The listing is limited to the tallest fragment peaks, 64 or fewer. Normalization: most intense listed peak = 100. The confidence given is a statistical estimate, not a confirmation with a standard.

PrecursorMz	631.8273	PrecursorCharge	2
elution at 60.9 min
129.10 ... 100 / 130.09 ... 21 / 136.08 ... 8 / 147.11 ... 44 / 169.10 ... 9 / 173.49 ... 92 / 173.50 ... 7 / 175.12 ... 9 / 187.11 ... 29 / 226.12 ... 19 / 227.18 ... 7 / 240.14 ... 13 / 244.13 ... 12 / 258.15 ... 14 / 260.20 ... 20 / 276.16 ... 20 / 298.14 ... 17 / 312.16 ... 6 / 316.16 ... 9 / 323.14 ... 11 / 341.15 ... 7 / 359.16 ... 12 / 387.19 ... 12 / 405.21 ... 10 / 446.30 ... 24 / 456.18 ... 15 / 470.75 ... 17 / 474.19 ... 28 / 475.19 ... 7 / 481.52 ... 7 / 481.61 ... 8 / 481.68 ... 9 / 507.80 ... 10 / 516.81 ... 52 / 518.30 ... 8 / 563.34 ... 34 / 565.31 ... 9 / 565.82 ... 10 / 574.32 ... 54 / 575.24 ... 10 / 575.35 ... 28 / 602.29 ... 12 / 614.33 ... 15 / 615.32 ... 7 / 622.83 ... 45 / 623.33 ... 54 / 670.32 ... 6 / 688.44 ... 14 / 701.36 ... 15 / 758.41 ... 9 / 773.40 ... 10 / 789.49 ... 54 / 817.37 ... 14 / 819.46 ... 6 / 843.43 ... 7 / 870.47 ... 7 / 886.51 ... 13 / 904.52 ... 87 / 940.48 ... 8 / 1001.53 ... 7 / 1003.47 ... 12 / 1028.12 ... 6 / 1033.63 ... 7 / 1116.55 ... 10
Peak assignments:
y1 +K 147.11
y2 +L 260.20
y3 +K(cm) 446.30
y4 +E 575.35
y5 +I 688.44
y6 +T 789.49
y7 +D 904.52
y8^2 +K 516.81
y9^2 +D 574.32
b3 +DDK 359.16
b4 +D 474.19
b5 +T 575.24
b7 +IE 817.37
b8 +K(cm) 1003.47
b9 +L 1116.55
y1-H2O 129.10
y1-NH3 130.09
y7-H2O 886.51
y8-H2O^2 507.80
y9-H2O^2 565.31
y9-NH3^2 565.82
b3-H2O 341.15
b4-H2O 456.18
b6-H2O 670.32
precursor-H2O^2 622.83
precursor-NH3^2 623.33
int. DK 244.13
int. EK(cm)-H2O 298.14
int. EK(cm) 316.16
Possible identities:
- DDKDTIEK(cm)LK | 75%
- another sequence or form | 25%

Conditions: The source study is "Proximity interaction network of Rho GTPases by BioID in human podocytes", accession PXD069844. In terms of species, the sample is from Homo sapiens. Sample conditions: material: immortalized podocytes, streptavidin pulldown; treatment: BioID bait Rac1; genotype: wild type. Digestion of the proteins employed trypsin. The mass spectrometer used for acquisition was Orbitrap Fusion.